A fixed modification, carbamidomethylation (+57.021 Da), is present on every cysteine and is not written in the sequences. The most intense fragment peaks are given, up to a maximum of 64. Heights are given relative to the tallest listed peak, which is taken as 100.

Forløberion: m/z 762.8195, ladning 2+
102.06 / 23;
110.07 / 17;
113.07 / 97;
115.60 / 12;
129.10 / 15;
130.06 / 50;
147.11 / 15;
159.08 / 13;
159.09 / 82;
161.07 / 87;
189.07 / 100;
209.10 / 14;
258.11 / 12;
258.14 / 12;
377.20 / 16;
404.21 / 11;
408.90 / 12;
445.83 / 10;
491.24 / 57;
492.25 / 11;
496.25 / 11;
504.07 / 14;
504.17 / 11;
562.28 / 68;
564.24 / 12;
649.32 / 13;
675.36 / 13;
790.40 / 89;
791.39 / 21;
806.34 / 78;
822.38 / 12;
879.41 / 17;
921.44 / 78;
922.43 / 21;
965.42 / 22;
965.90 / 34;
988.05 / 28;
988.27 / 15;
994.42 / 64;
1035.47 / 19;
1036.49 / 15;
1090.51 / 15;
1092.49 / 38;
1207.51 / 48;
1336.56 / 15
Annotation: 189.07 b2 | 790.40 y7 | 161.07 a2 | 921.44 y8 | 562.28 y5 | 491.24 y4 | 1207.51 y11 | 1092.49 y10 | 102.06 immonium E | 1035.47 y9 | 1336.56 y12 | 129.10 y1-H2O | 147.11 y1 | 675.36 y6 | 159.08 internal AS | 258.14 y2-H2O | 258.11 internal QE | 404.21 y3
First choice: GMEN(deam)GNMDLASQEK (very strong)
PTMs: deamidation on N4 | Elemental formula: C59H97N17O26S2 | Mass error: +0.8 ppm | Cleavages seen: 11 of 13 | From protein: Oxysterol-binding protein-related protein 2 (OSBPL2, Q9H1P3) | Residues: 410-423 | Taxon: Homo sapiens | Precursor neutral mass: 1523.624 Da | Order not shown by the fragments: G1-M2, Q12-E13

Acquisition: The sample was prepared from Homo sapiens. Recorded for this sample: method: Q Exactive, LC-MS/MS. Proteolysis was carried out with trypsin. Fragmentation type: HCD.